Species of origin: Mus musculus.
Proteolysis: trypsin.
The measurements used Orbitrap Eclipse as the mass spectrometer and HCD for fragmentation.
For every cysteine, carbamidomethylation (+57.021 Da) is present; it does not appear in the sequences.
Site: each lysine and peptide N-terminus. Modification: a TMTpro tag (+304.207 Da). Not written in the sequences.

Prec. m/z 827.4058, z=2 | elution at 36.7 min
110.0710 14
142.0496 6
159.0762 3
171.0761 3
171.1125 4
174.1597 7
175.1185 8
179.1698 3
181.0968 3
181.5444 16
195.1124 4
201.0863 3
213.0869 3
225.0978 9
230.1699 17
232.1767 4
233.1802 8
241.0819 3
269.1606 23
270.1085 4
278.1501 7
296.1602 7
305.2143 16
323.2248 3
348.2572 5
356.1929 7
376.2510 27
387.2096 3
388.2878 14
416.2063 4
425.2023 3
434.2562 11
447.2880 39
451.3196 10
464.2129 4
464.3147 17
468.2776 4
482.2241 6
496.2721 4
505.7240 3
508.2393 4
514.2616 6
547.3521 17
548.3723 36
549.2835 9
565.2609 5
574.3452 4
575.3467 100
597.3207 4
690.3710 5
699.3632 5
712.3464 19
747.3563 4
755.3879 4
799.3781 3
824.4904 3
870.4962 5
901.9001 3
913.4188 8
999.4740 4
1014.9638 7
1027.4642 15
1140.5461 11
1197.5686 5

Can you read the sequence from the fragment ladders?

The neutral mass is 1652.797 Da for the 2+ precursor at m/z 827.4058.

The y-ion series, read from the C-terminus, with a start of 19.018 (water plus a proton):
y2 269.1606: +250.1428 = perhaps H + L/I (order unknown)
y3 356.1929: +87.0323 = S
y5 514.2616: +158.0687 = perhaps A + S, or G + T (order unknown)
Last y ion to MH+: 1139.54 = a gap, left open

b series read N-terminus first; origin at a proton (1.007):
b1 468.2776: +467.2703 = Y with the terminal +304.21
b2 597.3207: +129.0431 = E
b3 712.3464: +115.0257 = D
b4 799.3781: +87.0317 = S
b5 913.4188: +114.0407 = N
b6 1027.4642: +114.0454 = N
b7 1140.5461: +113.0819 = L/I
b8 1197.5686: +57.0225 = G

b 1197.5686 plus y 356.1929 differs from the neutral mass plus two protons by 101.05 = T

From these steps alone: YEDSNNLGTS[gap 250.1428]. Each L may be isoleucine.

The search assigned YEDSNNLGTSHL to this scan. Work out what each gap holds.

HL weighs 250.143, for the gap of 250.1428.
Total: 1652.797 Da calculated, 1652.797 Da from the precursor.

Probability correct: 0.99
Identified fragments:
m/z 269.1606: y2
m/z 356.1929: y3
m/z 514.2616: y5
m/z 468.2776: b1
m/z 597.3207: b2
m/z 712.3464: b3
m/z 799.3781: b4
m/z 913.4188: b5
m/z 1027.4642: b6
m/z 1140.5461: b7
m/z 1197.5686: b8
m/z 999.4740: a6
m/z 110.0710: H immonium
m/z 305.2143: whole tag